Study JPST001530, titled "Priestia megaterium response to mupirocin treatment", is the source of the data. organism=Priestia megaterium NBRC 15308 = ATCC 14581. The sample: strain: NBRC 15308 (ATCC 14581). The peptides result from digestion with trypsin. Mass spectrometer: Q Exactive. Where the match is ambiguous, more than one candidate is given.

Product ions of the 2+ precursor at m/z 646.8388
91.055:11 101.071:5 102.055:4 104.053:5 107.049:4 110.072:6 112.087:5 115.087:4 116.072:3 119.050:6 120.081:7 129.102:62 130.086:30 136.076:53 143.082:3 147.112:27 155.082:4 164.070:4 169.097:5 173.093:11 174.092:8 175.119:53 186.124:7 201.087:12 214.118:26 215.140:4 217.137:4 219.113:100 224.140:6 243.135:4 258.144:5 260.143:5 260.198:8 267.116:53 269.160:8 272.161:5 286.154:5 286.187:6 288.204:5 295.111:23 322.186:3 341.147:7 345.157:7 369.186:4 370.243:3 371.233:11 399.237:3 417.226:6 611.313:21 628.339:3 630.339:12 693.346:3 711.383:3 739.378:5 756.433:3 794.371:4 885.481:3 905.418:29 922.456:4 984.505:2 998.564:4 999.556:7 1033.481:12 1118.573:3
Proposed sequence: YMIERPDQLK (0.99)
Modified residues: none | Elemental formula: C57H93N15O17S | Matched intensity: 47% | Bonds covered: 7 of 9 | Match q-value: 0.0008 | Observed mass: 1291.663 Da | Stretches of unproven order: Y1-M2, P6-D7
Peaks accounted for:
91.055 11 ?
101.071 5 Imm-Q
102.055 4 Imm-E
104.053 5 Imm-M
107.049 4 ?
110.072 6 ?
112.087 5 Imm-R-NH3
115.087 4 ?
116.072 3 ?
119.050 6 ?
120.081 7 ?
129.102 62 y1-H2O
130.086 30 y1-NH3
136.076 53 Imm-Y
143.082 3 ?
147.112 27 y1
155.082 4 ?
164.070 4 ?
169.097 5 ?
173.093 11 ?
174.092 8 ?
175.119 53 ?
186.124 7 ?
201.087 12 ?
214.118 26 ?
215.140 4 ?
217.137 4 ?
219.113 100 ?
224.140 6 ?
243.135 4 ?
258.144 5 ?
260.143 5 ?
260.198 8 y2
267.116 53 a2
269.160 8 ?
272.161 5 ?
286.154 5 ?
286.187 6 ?
288.204 5 ?
295.111 23 b2
322.186 3 ?
341.147 7 int(PDQ)
345.157 7 ?
369.186 4 int(RPD)
370.243 3 y3-H2O
371.233 11 y3-NH3
399.237 3 int(IER)
417.226 6 ?
611.313 21 ?
628.339 3 ?
630.339 12 ?
693.346 3 b5
711.383 3 ?
739.378 5 ?
756.433 3 y6
794.371 4 ?
885.481 3 y7
905.418 29 b7
922.456 4 ?
984.505 2 ?
998.564 4 y8
999.556 7 ?
1033.481 12 b8
1118.573 3 ?